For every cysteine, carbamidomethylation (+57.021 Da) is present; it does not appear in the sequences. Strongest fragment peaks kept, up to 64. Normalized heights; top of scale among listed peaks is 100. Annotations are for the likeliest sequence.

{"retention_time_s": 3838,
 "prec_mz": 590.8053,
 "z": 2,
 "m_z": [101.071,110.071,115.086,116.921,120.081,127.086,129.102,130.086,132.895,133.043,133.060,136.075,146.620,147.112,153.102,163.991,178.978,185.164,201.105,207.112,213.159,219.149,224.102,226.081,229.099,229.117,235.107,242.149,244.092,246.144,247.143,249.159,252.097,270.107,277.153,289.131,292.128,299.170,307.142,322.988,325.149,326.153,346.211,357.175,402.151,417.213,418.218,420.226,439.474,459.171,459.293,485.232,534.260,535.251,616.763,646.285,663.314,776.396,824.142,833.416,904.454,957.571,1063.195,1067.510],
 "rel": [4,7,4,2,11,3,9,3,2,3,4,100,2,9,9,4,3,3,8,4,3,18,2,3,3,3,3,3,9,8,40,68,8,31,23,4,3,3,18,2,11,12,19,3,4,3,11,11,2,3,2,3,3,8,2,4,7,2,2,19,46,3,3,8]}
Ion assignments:
147.112,y1 +K
307.142,y2 +C
420.226,y3 +L
535.251,y4 +D
663.314,y5 +Q
776.396,y6 +L
833.416,y7 +G
417.213,y7++
904.454,y8 +A
1067.510,y9 +Y
534.260,y9++
277.153,b2 +LY
129.102,y1-H2O
130.086,y1-NH3
289.131,y2-H2O
646.285,y5-NH3
249.159,a2
207.112,int(YA-CO)
229.117,int(DL)
235.107,int(YA)
242.149,int(LQ)
244.092,int(QD)
292.128,int(YAG)
299.170,int(GLQ)
357.175,int(LQD)
101.071,immonium Q
133.043,immonium C(cam)
136.075,immonium Y
Sequence: LYAGLQDLCK
Est. probability: 99%
Modifications: only the fixed ones | Calculated mass: 1179.5958 Da | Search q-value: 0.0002 | Measured neutral mass: 1179.596 Da | Order taken from the database: none

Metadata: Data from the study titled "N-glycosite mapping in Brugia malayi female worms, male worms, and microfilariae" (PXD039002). organism=Brugia malayi. The sample: material: whole worms; time: adult female; treatment: PNGase F deglycosylation in 18O water; extract: total tryptic peptides (no enrichment). Protease: trypsin. Run on Q Exactive, fragmented with HCD.